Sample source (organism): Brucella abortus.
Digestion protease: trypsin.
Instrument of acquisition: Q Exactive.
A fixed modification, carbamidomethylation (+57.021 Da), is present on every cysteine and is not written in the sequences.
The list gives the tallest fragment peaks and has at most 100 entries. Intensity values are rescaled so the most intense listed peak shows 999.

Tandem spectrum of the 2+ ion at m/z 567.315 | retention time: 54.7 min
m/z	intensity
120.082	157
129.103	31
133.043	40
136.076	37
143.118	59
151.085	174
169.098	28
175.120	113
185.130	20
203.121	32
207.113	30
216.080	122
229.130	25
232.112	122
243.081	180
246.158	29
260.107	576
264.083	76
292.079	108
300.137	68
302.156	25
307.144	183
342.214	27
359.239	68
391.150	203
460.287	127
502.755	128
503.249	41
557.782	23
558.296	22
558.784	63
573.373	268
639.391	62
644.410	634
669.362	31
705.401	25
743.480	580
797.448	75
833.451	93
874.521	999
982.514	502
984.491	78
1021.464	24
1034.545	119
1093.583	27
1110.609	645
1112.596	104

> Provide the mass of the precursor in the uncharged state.
Result 1132.615 Da; calc: (m/z − 1.00728) × 2.

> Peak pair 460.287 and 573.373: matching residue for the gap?
The spacing comes out at 113.086. That corresponds to leucine or isoleucine (L/I), residue mass 113.084.

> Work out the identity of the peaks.
ion	m/z
y1 +R	175.12
y2 +A	246.16
y3 +L	359.24
y4 +T	460.29
y5 +L	573.37
y6 +A	644.41
y7 +V	743.48
y8 +M	874.52
y9 +C	1034.55
b2 +VC	260.11
b3 +M	391.15
y2-NH3	229.13
y3-NH3	342.21
a2	232.11
int AL	185.13
int CM-CO	264.08
int CM	292.08
int MVA	302.16
immonium C(cam)	133.04

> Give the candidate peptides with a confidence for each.
VCMVALTLAR 99%